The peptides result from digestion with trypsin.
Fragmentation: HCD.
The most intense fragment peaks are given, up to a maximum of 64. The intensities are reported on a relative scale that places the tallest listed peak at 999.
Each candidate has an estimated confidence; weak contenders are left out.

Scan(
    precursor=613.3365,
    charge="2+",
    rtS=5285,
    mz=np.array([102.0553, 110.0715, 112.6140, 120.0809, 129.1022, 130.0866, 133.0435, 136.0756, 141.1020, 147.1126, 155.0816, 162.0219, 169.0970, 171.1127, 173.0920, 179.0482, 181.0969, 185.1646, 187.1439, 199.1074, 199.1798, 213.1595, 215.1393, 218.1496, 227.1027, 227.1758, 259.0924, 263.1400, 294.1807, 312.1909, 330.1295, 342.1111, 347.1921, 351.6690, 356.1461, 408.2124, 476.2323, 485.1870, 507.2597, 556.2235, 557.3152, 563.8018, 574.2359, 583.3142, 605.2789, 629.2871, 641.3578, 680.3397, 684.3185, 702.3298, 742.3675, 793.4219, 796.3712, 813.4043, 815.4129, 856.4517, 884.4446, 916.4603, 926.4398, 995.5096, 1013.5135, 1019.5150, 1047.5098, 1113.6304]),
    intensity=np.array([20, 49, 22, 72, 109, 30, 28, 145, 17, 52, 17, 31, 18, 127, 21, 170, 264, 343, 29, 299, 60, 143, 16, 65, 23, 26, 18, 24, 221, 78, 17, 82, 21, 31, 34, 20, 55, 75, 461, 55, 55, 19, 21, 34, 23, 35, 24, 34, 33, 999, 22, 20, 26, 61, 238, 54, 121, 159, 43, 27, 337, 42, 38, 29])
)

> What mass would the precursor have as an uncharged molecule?
(m/z − 1.00728) × 2 = 1224.658 Da.

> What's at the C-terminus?
Lysine [K].

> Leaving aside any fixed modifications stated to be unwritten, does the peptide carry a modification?
Nope.

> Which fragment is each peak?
{"y6": 702.33, "y9(2+)": 507.26, "a2": 185.16, "y9": 1013.51, "internal PT": 199.11, "internal PT-18": 181.10, "y7": 815.41, "internal LPT-18": 294.18, "y8": 916.46, "b2": 213.16, "internal PT-28": 171.11, "y1-18": 129.10, "internal LPT": 312.19, "internal PEEE": 485.19, "y2": 218.15, "y4": 476.23, "internal PEEEA": 556.22, "y1": 147.11, "internal PEE": 356.15, "y6-18": 684.32, "y6(2+)": 351.67, "y1-17": 130.09, "internal TI-28": 187.14, "y9-18": 995.51, "y5": 605.28, "internal PE": 227.10, "y3": 347.19, "imm E": 102.06, "y7(2+)": 408.21, "y10(2+)": 563.80, "internal EE": 259.09, "internal EEA": 330.13, "internal TI": 215.14}

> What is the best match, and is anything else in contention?
VLPTIPEEEAK (near certain, 99%)

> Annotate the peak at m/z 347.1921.
At m/z 347.1921 the ion is y3, which denotes the last 3 residues (EAK), charge 1+.

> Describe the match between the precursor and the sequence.
The m/z should be 613.3374 in theory, so the error is -1.4 ppm.

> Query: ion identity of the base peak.
Identity of m/z 702.3298: y6 - the last 6 residues (PEEEAK), charge 1+.